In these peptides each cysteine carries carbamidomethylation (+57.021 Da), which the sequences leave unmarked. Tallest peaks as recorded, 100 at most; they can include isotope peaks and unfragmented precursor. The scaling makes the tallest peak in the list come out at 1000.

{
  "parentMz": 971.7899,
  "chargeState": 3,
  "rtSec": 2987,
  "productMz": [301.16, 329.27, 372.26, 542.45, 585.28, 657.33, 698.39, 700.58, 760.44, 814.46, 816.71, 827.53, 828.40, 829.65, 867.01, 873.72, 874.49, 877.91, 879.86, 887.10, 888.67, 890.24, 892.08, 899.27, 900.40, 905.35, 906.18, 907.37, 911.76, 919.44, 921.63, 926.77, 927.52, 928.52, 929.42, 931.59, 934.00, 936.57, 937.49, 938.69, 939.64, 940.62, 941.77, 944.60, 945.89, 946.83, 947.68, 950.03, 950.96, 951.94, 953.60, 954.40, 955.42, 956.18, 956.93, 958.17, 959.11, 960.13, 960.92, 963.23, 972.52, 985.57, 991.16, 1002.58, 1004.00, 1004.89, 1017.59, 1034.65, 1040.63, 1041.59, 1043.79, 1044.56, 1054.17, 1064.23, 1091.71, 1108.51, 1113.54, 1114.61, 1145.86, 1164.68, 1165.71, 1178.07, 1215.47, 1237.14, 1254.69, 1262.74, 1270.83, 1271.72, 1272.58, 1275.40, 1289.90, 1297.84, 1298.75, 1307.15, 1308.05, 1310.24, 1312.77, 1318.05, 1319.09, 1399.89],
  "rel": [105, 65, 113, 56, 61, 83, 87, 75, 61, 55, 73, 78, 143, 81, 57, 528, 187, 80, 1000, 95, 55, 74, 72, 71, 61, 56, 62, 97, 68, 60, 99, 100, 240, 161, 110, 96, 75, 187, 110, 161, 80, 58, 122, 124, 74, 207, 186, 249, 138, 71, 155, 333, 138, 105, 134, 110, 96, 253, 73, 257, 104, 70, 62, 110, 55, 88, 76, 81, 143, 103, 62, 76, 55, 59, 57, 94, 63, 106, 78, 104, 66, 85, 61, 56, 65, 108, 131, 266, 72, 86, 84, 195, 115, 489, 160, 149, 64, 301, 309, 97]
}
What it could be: {"N[+0.9840]HKEEM[+15.9949]SQLTGQNSGDVN[+0.9840]VEINVAPGK": "about even", "N[+0.9840]HKEEM[+15.9949]SQLTGQN[+0.9840]SGDVNVEINVAPGK": "less likely", "NHKEEM[+15.9949]SQ[+0.9840]LTGQNSGDVN[+0.9840]VEINVAPGK": "less likely", "N[+0.9840]HKEEM[+15.9949]SQLTGQ[+0.9840]NSGDVNVEINVAPGK": "less likely"}
The doubt is over which residue is modified.
Organism: Homo sapiens
Fragment annotation, assuming the first:
301.16,y3
372.26,y4
585.28,y6
698.39,y7
827.53,y8
926.77,y9
1312.77,y13
700.58,y14(2+)
956.93,y19(2+)
1114.61,b9
1215.47,b10
1108.51,b20(2+)
1271.72,b23(2+)
1307.15,b24(2+)
1262.74,b23-H2O(2+)
1399.89,y26(2+) or y14

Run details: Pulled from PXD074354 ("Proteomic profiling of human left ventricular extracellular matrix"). The sample comes from Homo sapiens. Sample details: material: decellularized left ventricular extracellular matrix (pooled). Digestion of the proteins employed trypsin. The instrument in this experiment was LTQ Orbitrap; ions were fragmented by CID. Low-resolution MS/MS; allow 0.5 m/z on fragment masses.